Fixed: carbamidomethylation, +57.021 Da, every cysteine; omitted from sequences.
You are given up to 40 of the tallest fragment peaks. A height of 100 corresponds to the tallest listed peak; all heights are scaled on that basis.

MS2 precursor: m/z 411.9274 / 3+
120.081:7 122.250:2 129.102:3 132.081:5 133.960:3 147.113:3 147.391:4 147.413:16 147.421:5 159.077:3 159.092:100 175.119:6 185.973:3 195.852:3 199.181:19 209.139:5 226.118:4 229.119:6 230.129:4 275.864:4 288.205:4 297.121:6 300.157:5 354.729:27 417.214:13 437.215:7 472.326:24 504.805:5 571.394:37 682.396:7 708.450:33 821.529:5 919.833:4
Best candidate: LLDALHVLALR
ID confidence: 99%
Modified residues: none; Elemental formula: C57H100N16O14; Precursor mass error: -0.1 ppm; Bonds covered: 6 of 10; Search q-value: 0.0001; Protein's organism: Trichoplusia ni; Precursor neutral mass: 1232.760 Da; Order taken from the database: L1-A4, L8-A9
Labelled peaks: 571.39 (y5), 708.45 (y6), 354.73 (y6 2+), 472.33 (y4), 199.18 (a2), 437.22 (int DALH), 175.12 (y1), 229.12 (int LD), 300.16 (int LDA), 821.53 (y7), 288.21 (y2)

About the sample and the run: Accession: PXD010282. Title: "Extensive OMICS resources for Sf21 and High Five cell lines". The study's record names Spodoptera frugiperda and Trichoplusia ni. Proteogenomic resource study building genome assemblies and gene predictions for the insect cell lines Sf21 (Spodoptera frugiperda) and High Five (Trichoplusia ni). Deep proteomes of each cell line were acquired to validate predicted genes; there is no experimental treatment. Protease for the digest: trypsin. Peaks come from MaxQuant's processed lists, in which most multiply charged fragments are given as 1+.